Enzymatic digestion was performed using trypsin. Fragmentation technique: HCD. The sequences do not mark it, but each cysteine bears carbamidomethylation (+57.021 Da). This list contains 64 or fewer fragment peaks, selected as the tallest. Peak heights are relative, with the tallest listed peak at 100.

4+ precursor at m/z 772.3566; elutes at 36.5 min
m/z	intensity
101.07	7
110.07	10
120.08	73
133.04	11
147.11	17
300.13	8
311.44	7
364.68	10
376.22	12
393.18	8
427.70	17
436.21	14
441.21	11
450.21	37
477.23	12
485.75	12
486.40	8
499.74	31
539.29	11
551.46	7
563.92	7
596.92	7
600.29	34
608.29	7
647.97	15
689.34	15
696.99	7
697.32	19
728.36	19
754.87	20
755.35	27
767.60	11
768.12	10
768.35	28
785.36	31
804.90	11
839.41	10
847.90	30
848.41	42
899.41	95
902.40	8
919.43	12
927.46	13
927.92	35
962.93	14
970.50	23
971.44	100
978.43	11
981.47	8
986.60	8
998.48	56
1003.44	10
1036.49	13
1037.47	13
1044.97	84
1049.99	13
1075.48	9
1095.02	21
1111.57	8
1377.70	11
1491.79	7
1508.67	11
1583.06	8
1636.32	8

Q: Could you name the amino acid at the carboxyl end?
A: That is lysine (K).

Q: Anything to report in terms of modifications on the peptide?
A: Yes, record acetylation on the N-terminus.

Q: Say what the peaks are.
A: 147.11: y1 | 376.22: y3 | 539.29: y4 | 927.46: y7 | 1111.57: y9 | 689.34: y11++ | 754.87: y12++ | 847.90: y14++ | 927.92: y15++ | 971.44: y16++ | 647.97: y16+++ | 1044.97: y17++ | 696.99: y17+++ | 600.29: b4 | 728.36: b5 | 364.68: b5++ | 785.36: b6 | 393.18: b6++ | 899.41: b7 | 450.21: b7++ | 998.48: b8 | 499.74: b8++ | 962.93: y16-NH3++ | 768.35: b6-NH3 | 441.21: b7-H2O++ | 981.47: b8-NH3 | 300.13: int(QGN) | 101.07: Imm-Q | 110.07: Imm-H | 120.08: Imm-F | 133.04: Imm-C(cam) | 848.41: y14++ 13C

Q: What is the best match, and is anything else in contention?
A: {"(+42.01)-SRWQQGNVFSCSVMHEALHNHYTQK": "99%"}

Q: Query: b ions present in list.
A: b4, b5, b6, b7 and b8.

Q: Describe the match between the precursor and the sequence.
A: Computed m/z 772.3582, giving -2.0 ppm error.

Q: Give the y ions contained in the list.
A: y1, y3, y4, y7, y9, y11, y12, y14, y15, y16 and y17.

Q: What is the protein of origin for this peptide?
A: Immunoglobulin gamma-1 heavy chain (P0DOX5), residues 417 to 441; the same sequence is also encoded elsewhere (other genes: 2).